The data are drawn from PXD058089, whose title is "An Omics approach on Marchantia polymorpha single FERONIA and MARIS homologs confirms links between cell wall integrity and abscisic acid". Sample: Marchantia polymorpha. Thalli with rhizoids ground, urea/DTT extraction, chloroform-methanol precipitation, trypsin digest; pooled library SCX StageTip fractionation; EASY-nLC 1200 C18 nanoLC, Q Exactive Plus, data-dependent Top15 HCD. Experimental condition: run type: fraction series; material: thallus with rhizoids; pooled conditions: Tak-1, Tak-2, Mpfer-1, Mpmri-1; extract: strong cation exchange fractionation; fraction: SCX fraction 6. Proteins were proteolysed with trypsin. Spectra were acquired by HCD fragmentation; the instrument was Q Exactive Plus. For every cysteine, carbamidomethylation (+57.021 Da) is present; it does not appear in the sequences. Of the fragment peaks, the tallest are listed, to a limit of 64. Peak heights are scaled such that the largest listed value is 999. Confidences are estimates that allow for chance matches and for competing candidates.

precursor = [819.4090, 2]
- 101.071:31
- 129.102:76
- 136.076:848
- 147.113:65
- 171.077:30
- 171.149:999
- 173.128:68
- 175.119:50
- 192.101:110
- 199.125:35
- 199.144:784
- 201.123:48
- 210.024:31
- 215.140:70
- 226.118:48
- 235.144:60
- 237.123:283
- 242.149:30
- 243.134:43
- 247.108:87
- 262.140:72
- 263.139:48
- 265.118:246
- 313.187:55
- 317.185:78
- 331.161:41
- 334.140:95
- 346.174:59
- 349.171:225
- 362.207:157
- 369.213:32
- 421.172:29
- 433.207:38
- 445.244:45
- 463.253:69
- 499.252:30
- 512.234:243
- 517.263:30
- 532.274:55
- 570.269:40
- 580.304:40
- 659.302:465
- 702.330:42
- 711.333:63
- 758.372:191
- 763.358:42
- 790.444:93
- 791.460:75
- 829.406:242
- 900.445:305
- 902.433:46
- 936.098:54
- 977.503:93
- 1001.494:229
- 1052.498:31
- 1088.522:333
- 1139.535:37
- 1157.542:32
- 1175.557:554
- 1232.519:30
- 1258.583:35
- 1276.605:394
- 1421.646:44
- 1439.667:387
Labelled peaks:
147.113: y1
262.140: y2
349.171: y3
512.234: y4
659.302: y5
758.372: y6
829.406: y7
900.445: y8
1001.494: y9
1088.522: y10
1175.557: y11
1276.605: y12
1439.667: y13
199.144: b2
362.207: b3
463.253: b4
129.102: y1-18
331.161: y3-18
1157.542: y11-18
1258.583: y12-18
1421.646: y13-18
711.333: y13-18^2
445.244: b4-18
532.274: b5-18
171.149: a2
235.144: VY-28 internal
237.123: YT-28 internal
242.149: AAV internal
247.108: YT-18 internal
263.139: VY internal
265.118: YT internal
136.076: immonium Y
Proposed sequence: VVYTSSTAAVFYSDK
Confidence: almost certain, 99%
Modified residues: none
Molecular formula: C75H112N16O25
Monoisotopic mass: 1636.7985 Da
Error: +3.0 ppm
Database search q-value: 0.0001
Residues the ladder does not order: none